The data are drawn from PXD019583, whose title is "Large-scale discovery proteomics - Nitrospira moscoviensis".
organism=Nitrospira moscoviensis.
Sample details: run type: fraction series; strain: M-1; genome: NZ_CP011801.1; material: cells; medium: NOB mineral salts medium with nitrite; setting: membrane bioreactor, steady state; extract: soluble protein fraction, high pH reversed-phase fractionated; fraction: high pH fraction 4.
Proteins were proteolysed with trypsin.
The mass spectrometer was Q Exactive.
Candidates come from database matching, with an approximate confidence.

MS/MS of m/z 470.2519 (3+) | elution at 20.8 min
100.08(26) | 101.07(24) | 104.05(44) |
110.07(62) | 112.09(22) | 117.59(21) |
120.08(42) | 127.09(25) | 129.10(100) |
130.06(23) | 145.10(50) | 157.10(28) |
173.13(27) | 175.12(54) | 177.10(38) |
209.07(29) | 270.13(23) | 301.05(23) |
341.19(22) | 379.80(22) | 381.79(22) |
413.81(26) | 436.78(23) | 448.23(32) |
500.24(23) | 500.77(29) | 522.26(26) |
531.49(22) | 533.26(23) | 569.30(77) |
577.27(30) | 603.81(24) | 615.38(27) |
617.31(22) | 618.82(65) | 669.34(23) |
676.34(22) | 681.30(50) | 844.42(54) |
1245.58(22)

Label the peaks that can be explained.
Imm-M 104.05 | Imm-H 110.07 | Imm-R-NH3 112.09 | a2 145.10 | y1 175.12 | y4 448.23 | y9++ 500.77 | y10++ 569.30 | y5 577.27 | y11++ 618.82 | y6 676.34 | y8 844.42

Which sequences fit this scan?
1) ATVHRPAVEAMAR | 0.99

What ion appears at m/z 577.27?
The ion at m/z 577.27 is y5, corresponding to the last 5 residues (EAMAR), charge 1+.

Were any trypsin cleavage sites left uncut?
Missed cleavages: none.